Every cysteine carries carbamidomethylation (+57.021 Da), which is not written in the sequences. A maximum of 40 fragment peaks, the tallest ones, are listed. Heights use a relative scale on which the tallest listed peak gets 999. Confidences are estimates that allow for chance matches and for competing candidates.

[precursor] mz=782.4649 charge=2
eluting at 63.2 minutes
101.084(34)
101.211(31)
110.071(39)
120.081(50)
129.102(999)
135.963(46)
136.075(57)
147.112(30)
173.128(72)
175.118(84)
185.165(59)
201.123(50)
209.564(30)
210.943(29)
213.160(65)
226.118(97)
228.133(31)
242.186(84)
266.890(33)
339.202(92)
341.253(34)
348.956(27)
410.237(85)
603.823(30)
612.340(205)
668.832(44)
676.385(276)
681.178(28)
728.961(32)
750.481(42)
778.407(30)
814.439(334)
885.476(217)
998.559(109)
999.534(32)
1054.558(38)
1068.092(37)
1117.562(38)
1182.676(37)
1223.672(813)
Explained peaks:
175.118: y1
814.439: y7
885.476: y8
998.559: y9
1223.672: y11
612.340: y11++
676.385: y12++
213.160: b2
341.253: b3
750.481: b7
603.823: y11-NH3++
185.165: a2
226.118: int PQ
242.186: int LK
339.202: int PQL
410.237: int PQLA
Sequence: VLKPQLAPSVDQIR
Probability correct: 0.90
Modifications: none | Formula: C70H122N20O20 | Calculated mass: 1562.9144 Da | Precursor mass error: +0.5 ppm | Residues the ladder does not order: V1-L2, P4-Q5, P8-I13

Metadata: Sample source (organism): Marchantia polymorpha. Experimental condition: run type: fraction series; material: thallus with rhizoids; pooled conditions: Tak-1, Tak-2, Mpfer-1, Mpmri-1; extract: strong cation exchange fractionation; fraction: SCX fraction 8. Proteolytic enzyme: trypsin. Fragmentation: HCD; instrument: Q Exactive Plus.